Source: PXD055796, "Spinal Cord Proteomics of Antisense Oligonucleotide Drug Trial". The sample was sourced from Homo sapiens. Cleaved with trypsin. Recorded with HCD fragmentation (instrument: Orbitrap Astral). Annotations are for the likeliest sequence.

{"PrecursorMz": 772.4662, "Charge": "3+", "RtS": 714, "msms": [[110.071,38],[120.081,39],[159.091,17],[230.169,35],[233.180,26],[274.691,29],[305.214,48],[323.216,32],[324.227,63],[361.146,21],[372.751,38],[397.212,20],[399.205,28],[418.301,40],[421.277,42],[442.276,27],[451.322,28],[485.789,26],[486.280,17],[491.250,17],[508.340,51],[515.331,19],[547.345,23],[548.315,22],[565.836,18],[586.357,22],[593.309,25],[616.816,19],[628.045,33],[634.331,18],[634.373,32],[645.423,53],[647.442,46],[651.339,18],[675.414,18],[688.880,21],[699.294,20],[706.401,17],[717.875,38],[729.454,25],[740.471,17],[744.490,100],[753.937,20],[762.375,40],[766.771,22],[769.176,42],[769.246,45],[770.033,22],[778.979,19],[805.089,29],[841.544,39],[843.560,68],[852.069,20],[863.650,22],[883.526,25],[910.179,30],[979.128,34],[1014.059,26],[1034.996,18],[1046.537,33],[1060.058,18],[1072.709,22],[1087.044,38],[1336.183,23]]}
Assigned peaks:
y1 +K[+304.2071]: 451.32
y3 +PV: 647.44
y3++: 324.23
y4++ +P: 372.75
y5 +P: 841.54
y5++: 421.28
b1 +[+304.2071]-I: 418.30
b3 +QV: 645.42
b4 +V: 744.49
b5 +V: 843.56
whole tag: 305.21
Possible peptides:
1) [+304.2071]-IQVVVLSASDASPPPVK[+304.2071] | 0.99
Modifications: a TMTpro tag on the N-terminus and a TMTpro tag on K17
Theoretical neutral mass: 2314.3757 Da
Matched intensity: 29%
Bond coverage: 8 of 16
Source protein: Basement membrane-specific heparan sulfate proteoglycan core protein (HSPG2, P98160)
Stretches of unproven order: Q2-V3, L6-S12, P15-V16